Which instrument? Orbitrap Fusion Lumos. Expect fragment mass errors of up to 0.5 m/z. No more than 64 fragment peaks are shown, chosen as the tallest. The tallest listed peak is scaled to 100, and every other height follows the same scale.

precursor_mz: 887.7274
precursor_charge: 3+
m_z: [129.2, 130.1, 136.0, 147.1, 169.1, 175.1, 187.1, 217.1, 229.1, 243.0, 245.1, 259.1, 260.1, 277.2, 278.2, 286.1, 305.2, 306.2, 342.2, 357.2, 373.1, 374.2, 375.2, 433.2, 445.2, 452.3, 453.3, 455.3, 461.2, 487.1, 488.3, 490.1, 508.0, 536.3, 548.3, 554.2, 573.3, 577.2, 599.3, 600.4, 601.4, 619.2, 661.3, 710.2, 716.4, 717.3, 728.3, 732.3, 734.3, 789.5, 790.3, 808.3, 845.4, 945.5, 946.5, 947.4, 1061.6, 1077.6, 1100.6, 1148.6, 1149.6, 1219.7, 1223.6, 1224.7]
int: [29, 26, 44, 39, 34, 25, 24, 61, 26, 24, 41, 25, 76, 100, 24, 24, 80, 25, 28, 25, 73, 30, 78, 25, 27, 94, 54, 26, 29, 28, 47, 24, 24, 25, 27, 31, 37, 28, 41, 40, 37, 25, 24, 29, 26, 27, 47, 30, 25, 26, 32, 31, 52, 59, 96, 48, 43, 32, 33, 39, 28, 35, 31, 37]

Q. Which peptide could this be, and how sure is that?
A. EGS[Phospho]PGSGSSPFQLMASSEEDIIDLK 0.85 or EGSPGSGSS[Phospho]PFQLMASSEEDIIDLK 0.05

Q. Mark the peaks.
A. 147.1 y1, 260.1 y2, 375.2 y3, 488.3 y4, 601.4 y5, 716.4 y6, 845.4 y7, 1061.6 y9, 1148.6 y10, 1219.7 y11, 732.3 y13++, 1077.6 y20++, 187.1 b2, 508.0 b5, 357.2 y3-H2O, 490.1 b5-H2O, 577.2 b6-H2O, 554.2 b7-H3PO4, 728.3 b9-H3PO4, 808.3 b9-H2O, 1149.6 y10 iso1

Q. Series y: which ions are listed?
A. y1, y2, y3, y4, y5, y6, y7, y9, y10, y11, y13 and y20.